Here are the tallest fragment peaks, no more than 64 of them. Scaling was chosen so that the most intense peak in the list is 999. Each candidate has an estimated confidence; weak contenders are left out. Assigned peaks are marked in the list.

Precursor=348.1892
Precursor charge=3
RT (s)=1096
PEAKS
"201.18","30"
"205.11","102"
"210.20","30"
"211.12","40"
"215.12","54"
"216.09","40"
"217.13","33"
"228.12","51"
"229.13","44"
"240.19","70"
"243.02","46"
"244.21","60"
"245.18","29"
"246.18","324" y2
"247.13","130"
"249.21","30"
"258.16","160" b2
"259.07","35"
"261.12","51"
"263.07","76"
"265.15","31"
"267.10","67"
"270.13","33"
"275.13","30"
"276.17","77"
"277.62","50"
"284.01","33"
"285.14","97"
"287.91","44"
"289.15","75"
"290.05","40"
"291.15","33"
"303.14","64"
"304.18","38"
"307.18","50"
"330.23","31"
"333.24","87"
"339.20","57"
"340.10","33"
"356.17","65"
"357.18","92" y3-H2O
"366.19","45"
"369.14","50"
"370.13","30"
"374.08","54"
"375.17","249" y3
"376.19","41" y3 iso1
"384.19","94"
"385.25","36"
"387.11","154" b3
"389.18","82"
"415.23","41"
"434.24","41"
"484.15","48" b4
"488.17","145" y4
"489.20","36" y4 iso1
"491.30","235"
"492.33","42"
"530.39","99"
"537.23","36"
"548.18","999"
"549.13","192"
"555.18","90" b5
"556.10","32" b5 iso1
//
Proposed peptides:
* KEEPALEAR	99%
Modifications: none
Formula: C44H75N13O16
Calculated mass: 1041.5455 Da
Bonds covered: 6 of 8
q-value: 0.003
Taxon: Bacillus subtilis
Measured neutral mass: 1041.546 Da
Order not shown by the fragments: K1-E2, A8-R9

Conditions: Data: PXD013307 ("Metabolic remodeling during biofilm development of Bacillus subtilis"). Organism: Bacillus subtilis subsp. subtilis NCIB 3610 = ATCC 6051 = DSM 10. The digestion used trypsin. Frag. method: HCD. The fragment scans are low resolution (about ±0.5 m/z).